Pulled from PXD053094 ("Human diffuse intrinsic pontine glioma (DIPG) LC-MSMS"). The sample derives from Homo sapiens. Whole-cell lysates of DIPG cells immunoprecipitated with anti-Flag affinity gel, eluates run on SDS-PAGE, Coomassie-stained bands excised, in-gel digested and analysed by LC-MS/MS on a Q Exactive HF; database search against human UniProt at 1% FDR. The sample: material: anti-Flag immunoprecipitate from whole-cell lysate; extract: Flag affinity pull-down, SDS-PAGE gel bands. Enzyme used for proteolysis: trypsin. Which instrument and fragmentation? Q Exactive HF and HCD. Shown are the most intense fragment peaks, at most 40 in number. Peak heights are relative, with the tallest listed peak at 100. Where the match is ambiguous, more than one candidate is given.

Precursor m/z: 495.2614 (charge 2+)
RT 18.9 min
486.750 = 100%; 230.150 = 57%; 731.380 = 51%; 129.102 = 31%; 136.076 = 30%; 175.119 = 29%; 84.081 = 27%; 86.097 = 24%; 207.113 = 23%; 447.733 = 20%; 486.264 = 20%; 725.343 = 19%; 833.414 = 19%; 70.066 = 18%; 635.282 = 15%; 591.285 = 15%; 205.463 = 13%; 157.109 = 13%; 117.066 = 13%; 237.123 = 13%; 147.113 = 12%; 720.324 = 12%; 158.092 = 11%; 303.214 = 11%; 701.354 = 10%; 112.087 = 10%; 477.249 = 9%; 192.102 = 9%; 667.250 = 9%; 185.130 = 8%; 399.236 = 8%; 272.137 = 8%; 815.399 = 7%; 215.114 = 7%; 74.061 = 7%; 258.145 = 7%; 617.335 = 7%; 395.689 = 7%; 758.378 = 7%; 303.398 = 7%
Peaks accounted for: [(86.097, "immonium L/I"), (112.087, "immonium R-NH3"), (157.109, "y1-H2O"), (158.092, "y1-NH3"), (175.119, "y1"), (215.114, "y2-NH3"), (272.137, "y3-NH3"), (399.236, "b3"), (486.264, "b4"), (486.750, "prec-NH3^2"), (591.285, "y7"), (701.354, "b7"), (720.324, "y8"), (758.378, "b8"), (815.399, "b9"), (833.414, "y9")]
Proposed sequence: RLESSGAGGR
Confidence: firm, 99%
PTMs: none; Chemical formula: C38H68N16O15; Theoretical neutral mass: 988.5050 Da; Precursor mass error: +3.3 ppm; Matched intensity: 42%; Backbone bonds with an ion: 7 of 9; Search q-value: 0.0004; Source protein: Myeloid leukemia factor 2 (MLF2, Q15773); Neutral mass: 988.508 Da; Order not fixed by the main ion series: S5-A7